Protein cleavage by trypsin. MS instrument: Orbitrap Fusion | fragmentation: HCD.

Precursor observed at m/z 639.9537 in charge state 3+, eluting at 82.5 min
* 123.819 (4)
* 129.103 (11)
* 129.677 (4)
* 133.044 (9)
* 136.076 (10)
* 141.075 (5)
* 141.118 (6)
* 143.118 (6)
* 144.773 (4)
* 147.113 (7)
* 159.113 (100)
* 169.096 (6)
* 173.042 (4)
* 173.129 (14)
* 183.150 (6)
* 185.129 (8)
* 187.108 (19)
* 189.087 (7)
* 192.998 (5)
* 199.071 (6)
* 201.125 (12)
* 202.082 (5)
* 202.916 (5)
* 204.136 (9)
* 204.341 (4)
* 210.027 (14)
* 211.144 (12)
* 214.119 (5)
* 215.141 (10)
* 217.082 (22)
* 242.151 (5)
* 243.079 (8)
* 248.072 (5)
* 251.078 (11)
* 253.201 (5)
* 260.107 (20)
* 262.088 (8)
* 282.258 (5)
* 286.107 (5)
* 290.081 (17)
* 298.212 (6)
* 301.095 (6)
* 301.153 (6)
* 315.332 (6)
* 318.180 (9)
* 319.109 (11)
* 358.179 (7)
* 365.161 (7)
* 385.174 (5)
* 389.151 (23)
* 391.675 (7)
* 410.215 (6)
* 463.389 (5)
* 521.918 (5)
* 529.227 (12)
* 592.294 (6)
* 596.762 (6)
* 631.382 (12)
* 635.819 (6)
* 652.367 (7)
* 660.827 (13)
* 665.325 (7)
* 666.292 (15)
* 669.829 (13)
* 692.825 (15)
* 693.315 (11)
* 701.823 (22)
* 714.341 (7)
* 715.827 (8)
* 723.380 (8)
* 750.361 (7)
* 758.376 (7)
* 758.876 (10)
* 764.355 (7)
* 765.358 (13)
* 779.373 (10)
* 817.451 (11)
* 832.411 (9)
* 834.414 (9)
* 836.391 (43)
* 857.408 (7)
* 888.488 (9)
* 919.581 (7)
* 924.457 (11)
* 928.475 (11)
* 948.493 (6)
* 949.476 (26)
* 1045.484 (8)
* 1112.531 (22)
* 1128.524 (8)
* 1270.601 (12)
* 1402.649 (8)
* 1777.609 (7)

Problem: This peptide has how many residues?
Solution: Its length is 16 residues.

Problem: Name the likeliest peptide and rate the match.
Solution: VC[+57.0215]EVC[+57.0215]SAYLGLHDNDR[+10.0083] (near certain)

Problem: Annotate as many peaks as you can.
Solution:
- 185.129: y1
- 529.227: y4
- 666.292: y5
- 779.373: y6
- 836.391: y7
- 949.476: y8
- 1112.531: y9
- 592.294: y10^2
- 1270.601: y11
- 715.827: y12^2
- 765.358: y13^2
- 260.107: b2
- 389.151: b3
- 301.095: C[+57.0215]SA-H2O internal
- 319.109: C[+57.0215]SA internal
- 133.044: Imm-C(cam)
- 136.076: Imm-Y

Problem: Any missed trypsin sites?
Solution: None were missed.

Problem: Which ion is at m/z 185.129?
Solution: The ion y1 accounts for m/z 185.129: the last residue (R), charge 1+.

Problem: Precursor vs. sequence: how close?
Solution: Against the calculated m/z of 639.9534, the error is +0.4 ppm.